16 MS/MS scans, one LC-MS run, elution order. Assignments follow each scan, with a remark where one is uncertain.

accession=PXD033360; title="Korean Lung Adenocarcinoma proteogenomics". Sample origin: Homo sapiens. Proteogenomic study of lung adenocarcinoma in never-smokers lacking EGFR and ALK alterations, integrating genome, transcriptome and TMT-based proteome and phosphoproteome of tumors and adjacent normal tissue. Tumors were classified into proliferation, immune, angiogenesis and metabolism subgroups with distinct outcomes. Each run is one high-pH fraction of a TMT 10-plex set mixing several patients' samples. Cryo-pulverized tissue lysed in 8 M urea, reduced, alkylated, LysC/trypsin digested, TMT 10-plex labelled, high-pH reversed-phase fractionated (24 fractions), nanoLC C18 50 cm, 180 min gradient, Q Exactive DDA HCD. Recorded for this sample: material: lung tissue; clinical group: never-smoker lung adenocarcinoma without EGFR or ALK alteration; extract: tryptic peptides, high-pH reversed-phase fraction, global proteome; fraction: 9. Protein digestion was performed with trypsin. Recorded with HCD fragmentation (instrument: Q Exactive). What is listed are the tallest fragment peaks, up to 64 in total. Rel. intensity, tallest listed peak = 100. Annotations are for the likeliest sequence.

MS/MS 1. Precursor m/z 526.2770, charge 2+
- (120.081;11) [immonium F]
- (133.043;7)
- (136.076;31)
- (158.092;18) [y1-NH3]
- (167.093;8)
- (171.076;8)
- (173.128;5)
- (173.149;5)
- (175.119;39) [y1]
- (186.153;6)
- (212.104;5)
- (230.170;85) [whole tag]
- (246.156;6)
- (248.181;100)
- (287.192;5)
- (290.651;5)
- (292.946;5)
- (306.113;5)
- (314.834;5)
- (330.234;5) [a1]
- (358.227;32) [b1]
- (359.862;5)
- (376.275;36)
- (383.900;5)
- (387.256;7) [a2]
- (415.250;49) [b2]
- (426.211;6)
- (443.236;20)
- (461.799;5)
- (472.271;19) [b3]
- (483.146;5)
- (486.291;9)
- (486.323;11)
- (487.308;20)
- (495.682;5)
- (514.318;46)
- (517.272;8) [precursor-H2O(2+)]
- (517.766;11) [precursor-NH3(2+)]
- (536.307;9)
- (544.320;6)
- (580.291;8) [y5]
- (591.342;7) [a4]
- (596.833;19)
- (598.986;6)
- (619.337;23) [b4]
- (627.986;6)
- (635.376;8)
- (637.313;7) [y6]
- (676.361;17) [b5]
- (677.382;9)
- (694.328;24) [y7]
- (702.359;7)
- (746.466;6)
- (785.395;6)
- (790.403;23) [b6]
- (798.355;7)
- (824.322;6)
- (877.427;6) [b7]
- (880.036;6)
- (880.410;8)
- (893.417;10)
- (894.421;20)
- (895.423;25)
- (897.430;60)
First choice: [+229.1629]-QGGFGNSR
Probability: 0.99
Mass error: -1.4 ppm
Specificity: one end was not made by the enzyme

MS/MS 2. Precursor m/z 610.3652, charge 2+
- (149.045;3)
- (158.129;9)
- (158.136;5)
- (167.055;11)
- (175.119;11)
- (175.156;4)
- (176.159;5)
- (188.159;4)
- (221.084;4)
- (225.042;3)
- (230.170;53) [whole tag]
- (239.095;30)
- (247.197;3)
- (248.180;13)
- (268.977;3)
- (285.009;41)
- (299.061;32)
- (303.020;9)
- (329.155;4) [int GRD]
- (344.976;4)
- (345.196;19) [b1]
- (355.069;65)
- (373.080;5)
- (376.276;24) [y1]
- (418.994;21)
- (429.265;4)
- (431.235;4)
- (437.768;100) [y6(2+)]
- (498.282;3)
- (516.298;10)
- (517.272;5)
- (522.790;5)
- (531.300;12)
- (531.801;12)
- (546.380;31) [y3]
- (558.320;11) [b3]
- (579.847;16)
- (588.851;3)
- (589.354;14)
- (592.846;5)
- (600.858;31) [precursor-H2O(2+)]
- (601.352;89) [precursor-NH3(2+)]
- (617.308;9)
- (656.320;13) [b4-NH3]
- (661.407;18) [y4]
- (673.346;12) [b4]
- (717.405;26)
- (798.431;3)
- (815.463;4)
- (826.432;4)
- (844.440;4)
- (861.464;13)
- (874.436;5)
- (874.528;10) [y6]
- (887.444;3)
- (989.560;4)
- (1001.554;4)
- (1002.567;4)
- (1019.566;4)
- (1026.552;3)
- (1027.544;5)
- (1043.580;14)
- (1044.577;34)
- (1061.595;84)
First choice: [+229.1629]-DGRDGLK[+229.1629] isolated at M+1
Probability: 0.70

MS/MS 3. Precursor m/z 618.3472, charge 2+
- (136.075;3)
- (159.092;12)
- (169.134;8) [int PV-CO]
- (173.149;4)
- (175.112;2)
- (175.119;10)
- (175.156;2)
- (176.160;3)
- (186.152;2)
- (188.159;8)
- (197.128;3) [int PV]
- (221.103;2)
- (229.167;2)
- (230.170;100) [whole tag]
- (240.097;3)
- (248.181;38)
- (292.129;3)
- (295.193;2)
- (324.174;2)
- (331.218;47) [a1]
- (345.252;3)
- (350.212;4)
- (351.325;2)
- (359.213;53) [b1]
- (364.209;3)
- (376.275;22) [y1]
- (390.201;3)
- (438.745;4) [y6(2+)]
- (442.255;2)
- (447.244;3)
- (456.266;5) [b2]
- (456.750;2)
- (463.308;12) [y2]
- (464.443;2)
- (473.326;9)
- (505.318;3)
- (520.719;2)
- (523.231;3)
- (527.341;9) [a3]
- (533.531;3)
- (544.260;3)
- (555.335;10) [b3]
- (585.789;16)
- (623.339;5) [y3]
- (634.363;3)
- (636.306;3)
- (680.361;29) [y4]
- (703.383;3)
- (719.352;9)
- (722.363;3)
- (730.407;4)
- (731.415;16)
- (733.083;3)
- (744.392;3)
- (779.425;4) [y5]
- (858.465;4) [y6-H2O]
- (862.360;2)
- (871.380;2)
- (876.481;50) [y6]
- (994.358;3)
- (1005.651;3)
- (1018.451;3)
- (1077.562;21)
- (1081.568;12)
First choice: [+229.1629]-EPVGC[+57.0215]SK[+229.1629] isolated at M+1
Probability: 0.99

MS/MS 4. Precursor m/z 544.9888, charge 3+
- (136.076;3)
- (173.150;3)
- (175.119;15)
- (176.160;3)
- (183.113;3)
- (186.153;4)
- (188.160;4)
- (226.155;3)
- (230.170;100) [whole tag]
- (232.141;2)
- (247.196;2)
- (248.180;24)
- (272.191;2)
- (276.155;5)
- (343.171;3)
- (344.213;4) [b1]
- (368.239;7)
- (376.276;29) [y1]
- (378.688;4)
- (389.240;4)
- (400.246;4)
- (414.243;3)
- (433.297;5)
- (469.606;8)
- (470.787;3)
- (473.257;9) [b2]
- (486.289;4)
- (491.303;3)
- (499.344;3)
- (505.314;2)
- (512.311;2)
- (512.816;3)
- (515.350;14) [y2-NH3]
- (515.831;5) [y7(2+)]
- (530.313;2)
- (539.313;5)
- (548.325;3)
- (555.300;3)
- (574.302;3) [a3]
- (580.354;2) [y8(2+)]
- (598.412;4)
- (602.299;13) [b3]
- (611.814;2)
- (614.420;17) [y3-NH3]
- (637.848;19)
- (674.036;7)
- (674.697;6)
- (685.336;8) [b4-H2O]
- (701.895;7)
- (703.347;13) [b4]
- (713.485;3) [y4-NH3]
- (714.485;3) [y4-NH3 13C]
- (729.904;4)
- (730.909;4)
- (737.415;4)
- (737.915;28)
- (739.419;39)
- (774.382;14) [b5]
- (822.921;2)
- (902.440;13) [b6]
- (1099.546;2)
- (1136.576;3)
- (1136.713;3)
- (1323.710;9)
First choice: [+229.1629]-NEETAQVVRK[+229.1629] isolated at M+1
Probability: 0.99

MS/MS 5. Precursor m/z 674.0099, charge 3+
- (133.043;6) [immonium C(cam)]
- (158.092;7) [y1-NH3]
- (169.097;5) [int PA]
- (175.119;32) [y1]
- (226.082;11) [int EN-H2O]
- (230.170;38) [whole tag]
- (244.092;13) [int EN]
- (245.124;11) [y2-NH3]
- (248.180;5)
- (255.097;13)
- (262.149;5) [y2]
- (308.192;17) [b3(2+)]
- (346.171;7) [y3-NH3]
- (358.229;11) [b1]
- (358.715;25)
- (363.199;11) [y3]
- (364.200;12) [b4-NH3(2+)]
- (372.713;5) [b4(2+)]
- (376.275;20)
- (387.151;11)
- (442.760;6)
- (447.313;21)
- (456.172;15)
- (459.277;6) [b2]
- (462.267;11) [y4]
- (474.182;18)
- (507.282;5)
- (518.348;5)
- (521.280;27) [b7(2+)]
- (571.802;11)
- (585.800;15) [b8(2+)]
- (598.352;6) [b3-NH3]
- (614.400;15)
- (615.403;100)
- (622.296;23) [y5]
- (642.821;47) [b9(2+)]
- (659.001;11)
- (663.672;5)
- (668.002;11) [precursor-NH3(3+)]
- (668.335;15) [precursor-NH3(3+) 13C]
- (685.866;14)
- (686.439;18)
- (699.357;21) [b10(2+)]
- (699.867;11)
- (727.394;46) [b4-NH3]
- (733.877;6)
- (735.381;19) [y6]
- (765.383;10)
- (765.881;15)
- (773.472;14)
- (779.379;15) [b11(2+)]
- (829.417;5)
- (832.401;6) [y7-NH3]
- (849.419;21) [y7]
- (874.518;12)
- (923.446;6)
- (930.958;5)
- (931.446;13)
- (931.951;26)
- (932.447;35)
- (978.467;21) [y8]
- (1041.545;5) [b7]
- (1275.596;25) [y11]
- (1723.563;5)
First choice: [+229.1629]-QTREPAEENLC[+57.0215]VTSR isolated at M+1
Probability: 0.99

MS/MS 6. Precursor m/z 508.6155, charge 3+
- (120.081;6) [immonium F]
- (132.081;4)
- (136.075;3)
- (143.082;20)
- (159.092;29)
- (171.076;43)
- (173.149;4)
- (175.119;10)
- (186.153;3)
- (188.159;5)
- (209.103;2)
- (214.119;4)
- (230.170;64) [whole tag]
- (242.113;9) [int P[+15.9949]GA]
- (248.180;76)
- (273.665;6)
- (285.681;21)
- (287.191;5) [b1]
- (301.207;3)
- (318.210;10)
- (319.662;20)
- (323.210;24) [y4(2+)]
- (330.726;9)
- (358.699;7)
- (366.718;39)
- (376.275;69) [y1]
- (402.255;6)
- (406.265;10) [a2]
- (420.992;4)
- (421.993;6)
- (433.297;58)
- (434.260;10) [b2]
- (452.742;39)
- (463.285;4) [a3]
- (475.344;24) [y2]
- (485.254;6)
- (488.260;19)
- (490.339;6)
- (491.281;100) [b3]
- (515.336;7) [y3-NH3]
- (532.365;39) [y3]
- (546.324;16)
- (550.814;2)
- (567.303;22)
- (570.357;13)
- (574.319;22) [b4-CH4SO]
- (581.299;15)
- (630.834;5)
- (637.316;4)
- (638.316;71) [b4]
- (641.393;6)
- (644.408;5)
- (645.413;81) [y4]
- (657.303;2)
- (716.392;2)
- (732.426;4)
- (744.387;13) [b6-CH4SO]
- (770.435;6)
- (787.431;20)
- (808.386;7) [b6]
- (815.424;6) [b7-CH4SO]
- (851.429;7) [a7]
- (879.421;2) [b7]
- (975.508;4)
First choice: [+229.1629]-GFGM[+15.9949]P[+15.9949]GAP[+15.9949]GVK[+229.1629]
Probability: 0.75

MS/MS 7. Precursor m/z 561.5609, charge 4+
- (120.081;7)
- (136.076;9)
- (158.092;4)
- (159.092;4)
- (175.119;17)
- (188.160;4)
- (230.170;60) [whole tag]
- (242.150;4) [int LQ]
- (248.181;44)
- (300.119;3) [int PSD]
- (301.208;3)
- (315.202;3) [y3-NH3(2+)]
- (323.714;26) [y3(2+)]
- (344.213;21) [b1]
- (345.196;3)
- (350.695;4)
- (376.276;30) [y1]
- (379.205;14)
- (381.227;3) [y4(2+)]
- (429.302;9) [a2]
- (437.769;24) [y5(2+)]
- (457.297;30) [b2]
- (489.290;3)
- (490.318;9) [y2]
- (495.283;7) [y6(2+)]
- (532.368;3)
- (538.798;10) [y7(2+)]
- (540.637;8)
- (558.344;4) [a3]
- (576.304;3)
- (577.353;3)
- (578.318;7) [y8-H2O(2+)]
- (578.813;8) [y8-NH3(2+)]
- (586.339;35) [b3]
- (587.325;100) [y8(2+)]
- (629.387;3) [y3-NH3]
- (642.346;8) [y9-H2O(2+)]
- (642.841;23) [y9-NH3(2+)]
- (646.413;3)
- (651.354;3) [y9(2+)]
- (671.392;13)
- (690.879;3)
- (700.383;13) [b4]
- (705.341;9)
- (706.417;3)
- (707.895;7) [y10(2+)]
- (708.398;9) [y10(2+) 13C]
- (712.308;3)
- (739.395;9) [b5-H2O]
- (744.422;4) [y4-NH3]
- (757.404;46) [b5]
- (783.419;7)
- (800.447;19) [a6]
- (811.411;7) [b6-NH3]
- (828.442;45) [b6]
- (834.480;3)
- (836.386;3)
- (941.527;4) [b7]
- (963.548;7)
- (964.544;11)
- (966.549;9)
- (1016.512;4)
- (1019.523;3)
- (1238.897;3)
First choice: [+229.1629]-NLENGALQPSDLDRNK[+229.1629] isolated at M+1
Probability: 0.99

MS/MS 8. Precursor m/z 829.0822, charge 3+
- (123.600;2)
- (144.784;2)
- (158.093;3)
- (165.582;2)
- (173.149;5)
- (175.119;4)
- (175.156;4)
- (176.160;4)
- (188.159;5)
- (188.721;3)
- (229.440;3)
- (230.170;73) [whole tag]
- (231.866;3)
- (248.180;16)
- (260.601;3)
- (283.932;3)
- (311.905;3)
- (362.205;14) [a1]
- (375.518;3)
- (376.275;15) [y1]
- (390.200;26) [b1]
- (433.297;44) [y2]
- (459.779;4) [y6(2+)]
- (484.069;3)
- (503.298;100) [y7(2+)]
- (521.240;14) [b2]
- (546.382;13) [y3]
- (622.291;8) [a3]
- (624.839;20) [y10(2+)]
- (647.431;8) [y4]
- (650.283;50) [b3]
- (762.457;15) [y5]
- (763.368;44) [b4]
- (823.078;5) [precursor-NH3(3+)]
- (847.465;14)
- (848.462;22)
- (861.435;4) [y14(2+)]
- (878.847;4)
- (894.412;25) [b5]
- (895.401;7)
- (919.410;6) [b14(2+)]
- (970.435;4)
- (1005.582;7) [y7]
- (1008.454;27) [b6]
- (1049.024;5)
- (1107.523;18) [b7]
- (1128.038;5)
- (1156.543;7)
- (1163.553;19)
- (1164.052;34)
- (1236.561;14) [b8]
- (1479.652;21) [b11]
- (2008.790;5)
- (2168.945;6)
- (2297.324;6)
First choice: [+229.1629]-C[+57.0215]MEIMNVEAGDSRDTIGK[+229.1629] isolated at M+1
Probability: 0.99

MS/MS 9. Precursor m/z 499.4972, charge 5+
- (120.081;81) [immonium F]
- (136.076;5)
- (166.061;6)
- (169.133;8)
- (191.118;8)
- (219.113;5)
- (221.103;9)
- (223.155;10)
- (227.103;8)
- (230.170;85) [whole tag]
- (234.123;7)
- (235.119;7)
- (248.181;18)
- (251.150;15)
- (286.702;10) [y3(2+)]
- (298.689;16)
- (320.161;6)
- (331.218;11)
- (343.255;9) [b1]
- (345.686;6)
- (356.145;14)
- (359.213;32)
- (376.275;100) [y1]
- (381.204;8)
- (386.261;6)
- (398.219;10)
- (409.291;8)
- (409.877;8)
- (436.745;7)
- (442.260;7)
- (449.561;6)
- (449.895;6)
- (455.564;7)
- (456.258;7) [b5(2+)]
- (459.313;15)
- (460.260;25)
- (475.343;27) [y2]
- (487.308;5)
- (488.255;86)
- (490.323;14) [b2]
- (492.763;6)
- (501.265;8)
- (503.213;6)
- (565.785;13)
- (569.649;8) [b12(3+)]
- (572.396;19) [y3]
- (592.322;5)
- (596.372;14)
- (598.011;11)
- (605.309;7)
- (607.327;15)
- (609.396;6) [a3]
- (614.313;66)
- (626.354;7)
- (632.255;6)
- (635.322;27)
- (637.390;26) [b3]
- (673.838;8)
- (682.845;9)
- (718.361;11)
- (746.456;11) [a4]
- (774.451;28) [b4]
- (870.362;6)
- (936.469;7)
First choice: [+229.1629]-IFFHHLDNLRPSLTPVK[+229.1629] isolated at M+1
Probability: 0.99

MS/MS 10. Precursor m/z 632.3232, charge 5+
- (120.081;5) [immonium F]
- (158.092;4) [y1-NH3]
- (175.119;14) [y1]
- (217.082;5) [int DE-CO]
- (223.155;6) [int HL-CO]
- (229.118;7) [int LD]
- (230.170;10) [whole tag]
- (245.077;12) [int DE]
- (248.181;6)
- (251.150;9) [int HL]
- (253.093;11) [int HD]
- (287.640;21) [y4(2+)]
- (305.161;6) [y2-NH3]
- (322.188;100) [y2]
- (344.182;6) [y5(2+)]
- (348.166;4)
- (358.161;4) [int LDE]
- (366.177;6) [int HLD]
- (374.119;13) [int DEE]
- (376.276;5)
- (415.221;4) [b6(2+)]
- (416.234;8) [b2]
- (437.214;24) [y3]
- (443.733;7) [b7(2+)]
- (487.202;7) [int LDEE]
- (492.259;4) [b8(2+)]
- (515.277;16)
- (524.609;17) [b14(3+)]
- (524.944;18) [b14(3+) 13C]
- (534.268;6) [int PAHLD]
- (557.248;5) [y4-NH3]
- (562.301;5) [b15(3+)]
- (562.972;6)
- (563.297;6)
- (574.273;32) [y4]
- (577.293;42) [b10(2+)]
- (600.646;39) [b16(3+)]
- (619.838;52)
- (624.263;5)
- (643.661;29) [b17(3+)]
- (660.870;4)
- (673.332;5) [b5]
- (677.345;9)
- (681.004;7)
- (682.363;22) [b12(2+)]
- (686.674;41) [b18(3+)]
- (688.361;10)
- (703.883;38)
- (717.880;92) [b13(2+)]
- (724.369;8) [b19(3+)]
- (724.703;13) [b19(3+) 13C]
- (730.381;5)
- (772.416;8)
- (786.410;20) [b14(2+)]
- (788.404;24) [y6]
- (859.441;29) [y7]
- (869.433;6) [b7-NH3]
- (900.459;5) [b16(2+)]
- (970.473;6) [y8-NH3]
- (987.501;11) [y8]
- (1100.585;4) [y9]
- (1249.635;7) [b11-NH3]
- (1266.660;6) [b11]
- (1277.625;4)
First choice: [+229.1629]-GEAGERGPP[+15.9949]GLPAHLDEELQATLHDFR
Probability: 0.70

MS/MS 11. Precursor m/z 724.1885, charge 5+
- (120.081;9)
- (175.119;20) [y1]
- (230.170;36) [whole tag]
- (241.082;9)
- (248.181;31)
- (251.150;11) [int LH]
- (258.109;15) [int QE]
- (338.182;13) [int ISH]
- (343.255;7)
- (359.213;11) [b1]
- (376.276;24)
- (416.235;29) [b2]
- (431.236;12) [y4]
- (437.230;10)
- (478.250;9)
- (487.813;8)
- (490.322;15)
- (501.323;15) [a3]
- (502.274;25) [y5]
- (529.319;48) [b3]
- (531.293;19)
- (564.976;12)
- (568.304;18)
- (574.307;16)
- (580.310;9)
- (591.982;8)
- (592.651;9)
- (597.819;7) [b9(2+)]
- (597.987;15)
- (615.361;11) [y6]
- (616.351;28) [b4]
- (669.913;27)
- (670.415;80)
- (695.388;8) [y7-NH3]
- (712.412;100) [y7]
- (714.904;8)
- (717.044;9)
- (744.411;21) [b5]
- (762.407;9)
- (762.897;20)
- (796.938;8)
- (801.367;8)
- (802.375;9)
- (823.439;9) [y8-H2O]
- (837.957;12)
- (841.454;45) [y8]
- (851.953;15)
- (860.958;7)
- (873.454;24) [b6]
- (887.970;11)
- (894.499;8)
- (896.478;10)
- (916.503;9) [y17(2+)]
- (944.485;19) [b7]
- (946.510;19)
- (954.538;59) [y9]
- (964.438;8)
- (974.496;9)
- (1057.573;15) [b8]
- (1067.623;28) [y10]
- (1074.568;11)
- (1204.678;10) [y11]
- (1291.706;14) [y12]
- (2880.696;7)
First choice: [+229.1629]-EGISQEALHTQM[+15.9949]LTAVQEISHLIEPLANAAR isolated at M+1
Probability: 0.98

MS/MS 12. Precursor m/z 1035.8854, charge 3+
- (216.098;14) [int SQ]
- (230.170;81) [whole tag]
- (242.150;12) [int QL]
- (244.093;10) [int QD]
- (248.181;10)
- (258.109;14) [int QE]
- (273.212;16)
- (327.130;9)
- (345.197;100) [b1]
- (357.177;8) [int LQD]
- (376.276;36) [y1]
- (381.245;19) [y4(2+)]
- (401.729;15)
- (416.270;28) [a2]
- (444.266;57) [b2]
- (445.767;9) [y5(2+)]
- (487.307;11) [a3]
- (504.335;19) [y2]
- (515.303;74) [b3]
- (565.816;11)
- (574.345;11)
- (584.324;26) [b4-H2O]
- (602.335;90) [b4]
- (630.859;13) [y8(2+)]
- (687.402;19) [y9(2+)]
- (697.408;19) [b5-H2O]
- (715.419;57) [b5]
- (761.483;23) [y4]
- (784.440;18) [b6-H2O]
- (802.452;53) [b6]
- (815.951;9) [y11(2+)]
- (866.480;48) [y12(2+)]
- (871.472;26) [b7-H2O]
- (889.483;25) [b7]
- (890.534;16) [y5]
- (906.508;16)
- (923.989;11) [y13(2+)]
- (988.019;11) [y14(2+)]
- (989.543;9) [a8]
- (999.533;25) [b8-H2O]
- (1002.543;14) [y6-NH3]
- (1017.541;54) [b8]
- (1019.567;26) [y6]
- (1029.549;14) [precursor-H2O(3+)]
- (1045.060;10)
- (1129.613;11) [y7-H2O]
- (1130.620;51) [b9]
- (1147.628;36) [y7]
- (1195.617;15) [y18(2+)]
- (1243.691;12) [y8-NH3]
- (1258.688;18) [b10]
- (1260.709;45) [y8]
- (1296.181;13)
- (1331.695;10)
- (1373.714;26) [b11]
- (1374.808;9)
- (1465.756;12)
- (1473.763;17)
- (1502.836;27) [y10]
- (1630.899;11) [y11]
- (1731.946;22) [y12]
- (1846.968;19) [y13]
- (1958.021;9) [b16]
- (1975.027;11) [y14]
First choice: [+229.1629]-DVASLSSQLQDTQELLQEETRQK[+229.1629] isolated at M+1
Probability: 0.99

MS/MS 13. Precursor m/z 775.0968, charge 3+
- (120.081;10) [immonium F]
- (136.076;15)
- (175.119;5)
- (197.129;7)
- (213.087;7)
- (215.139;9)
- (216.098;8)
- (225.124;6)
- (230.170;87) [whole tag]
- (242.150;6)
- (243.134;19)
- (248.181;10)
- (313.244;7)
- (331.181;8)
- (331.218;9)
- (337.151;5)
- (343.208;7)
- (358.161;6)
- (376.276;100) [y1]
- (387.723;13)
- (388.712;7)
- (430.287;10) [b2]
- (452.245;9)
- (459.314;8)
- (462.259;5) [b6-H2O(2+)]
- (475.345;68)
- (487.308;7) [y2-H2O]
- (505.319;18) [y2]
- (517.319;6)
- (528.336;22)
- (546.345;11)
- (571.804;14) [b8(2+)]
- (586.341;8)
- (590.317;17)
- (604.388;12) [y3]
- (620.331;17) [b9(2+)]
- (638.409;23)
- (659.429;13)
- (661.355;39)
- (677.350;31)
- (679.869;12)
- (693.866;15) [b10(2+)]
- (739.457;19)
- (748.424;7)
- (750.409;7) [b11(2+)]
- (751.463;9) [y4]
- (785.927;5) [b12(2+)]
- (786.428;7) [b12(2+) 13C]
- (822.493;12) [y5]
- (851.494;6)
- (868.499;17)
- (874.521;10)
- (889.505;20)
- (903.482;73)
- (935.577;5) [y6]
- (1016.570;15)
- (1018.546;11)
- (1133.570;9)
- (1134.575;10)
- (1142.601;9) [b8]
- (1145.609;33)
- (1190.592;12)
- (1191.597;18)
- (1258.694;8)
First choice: [+229.1629]-LSREEPSNPFLAFVEK[+229.1629] isolated at M+2
Probability: 0.90

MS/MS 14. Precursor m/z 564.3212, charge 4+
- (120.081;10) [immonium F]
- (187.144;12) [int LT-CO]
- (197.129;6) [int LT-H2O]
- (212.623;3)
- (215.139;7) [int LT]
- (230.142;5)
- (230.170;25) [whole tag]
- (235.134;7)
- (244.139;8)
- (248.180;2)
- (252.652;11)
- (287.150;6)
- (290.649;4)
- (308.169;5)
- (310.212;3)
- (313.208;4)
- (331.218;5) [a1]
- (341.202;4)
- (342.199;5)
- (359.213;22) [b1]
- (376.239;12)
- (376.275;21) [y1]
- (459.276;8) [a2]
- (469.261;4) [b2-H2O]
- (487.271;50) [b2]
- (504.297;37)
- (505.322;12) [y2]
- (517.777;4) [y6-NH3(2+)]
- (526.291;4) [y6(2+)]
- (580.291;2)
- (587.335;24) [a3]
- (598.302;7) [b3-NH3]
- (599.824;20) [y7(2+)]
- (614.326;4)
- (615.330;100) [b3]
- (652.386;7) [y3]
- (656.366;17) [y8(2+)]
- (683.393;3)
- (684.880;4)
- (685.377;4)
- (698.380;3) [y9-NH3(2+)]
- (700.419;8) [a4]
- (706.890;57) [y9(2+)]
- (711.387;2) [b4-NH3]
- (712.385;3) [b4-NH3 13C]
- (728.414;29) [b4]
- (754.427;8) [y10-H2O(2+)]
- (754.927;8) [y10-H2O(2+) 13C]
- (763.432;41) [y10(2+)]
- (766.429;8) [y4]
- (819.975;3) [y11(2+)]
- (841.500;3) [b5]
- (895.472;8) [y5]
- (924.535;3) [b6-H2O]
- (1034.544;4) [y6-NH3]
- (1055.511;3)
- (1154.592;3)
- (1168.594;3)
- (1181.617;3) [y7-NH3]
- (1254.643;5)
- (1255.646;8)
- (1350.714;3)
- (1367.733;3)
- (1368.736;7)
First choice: [+229.1629]-EQQILTLFRENFEK[+229.1629] isolated at M+1
Probability: 0.99

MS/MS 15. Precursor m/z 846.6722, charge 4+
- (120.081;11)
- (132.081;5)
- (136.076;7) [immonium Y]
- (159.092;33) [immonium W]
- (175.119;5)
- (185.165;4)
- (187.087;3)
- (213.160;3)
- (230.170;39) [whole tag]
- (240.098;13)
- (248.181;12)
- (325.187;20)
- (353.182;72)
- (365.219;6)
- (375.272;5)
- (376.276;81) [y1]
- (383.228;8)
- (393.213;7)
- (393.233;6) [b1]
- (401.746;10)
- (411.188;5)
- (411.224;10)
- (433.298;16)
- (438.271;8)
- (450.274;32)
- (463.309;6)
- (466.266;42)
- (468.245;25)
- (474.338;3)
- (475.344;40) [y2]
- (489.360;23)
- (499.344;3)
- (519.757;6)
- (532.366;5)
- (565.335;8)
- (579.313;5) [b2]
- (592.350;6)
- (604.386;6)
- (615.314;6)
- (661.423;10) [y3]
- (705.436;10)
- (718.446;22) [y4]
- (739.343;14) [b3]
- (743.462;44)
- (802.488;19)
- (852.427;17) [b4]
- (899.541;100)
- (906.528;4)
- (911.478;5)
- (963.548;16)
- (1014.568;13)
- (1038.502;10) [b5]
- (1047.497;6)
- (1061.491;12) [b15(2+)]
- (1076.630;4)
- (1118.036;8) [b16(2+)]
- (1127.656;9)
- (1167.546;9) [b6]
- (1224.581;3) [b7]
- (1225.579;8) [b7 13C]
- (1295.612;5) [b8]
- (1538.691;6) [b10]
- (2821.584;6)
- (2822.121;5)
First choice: [+229.1629]-YWC[+57.0215]LWEGAQN[+0.9840]GRC[+57.0215]PLLVDSEGWVK[+229.1629] isolated at M+1
Probability: 0.85

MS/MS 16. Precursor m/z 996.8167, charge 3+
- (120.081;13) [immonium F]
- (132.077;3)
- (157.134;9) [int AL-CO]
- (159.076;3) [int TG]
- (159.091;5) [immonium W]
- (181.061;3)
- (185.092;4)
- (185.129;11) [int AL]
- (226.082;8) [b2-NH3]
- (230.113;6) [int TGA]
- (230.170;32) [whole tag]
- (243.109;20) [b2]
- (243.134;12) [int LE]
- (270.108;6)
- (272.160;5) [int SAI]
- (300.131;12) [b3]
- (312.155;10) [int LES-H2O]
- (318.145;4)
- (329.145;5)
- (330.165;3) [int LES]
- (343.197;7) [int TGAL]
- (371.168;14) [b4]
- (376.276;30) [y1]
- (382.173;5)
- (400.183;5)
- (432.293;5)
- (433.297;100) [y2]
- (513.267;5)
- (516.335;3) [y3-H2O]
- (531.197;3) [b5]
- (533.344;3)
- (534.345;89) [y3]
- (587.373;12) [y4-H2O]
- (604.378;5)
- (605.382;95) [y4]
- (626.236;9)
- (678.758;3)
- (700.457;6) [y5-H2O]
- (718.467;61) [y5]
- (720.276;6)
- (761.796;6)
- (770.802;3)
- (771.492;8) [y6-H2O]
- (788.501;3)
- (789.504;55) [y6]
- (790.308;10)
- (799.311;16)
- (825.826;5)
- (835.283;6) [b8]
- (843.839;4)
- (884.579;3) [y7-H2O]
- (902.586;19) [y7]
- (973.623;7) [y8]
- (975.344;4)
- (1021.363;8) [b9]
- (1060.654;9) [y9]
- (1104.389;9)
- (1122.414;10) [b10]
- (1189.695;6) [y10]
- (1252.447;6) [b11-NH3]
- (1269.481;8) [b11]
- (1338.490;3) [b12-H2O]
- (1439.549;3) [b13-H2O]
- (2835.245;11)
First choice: NQGAC[+57.0215]GSC[+57.0215]WTFSTTGALESAIAIATGK[+229.1629]
Probability: 0.99
Mass error: -1.2 ppm